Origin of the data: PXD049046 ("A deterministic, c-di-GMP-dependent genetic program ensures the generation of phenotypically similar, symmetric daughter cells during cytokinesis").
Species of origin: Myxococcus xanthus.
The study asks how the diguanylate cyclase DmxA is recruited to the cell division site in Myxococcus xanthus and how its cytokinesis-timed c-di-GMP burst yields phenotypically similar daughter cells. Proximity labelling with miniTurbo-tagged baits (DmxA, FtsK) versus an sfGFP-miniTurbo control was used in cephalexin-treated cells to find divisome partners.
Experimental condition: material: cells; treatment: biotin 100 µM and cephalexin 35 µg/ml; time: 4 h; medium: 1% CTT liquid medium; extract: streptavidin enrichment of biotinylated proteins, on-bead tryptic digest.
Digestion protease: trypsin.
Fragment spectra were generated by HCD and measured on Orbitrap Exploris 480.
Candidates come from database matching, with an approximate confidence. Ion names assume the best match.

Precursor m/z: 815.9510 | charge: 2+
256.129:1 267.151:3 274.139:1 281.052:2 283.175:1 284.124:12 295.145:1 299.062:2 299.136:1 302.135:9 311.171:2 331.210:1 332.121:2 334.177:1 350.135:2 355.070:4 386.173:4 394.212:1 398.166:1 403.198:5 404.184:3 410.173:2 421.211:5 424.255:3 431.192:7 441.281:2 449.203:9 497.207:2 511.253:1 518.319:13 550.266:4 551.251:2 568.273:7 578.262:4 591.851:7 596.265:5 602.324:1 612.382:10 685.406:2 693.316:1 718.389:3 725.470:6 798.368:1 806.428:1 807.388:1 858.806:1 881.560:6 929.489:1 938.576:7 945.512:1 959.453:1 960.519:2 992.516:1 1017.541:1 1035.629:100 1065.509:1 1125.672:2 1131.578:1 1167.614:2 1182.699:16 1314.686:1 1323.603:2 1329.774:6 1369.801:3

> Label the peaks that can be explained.
331.21: y3 +VGR
612.38: y6 +PLA
725.47: y7 +L
881.56: y9 +GV
441.28: y9++
938.58: y10 +G
1035.63: y11 +P
518.32: y11++
1182.70: y12 +F
591.85: y12++
1329.77: y13 +F
302.14: b3 +N(deam)SV
449.20: b4 +F
596.27: b5 +F
284.12: b3-H2O
431.19: b4-H2O
578.26: b5-H2O
274.14: a3
421.21: a4
568.27: a5
267.15: int(FF-CO)
295.15: int(FF)
311.17: int(PGGV)
334.18: int(SVF)
394.21: int(VFF)
424.26: int(PGGVL)

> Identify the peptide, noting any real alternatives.
- N(deam)SVFFPGGVLPLAVGR: confident, 98%

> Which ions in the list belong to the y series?
y3, y6, y7, y9, y10, y11, y12 and y13.

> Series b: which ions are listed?
b3, b4 and b5.

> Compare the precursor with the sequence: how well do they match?
Calc. m/z 815.9512, error -0.3 ppm.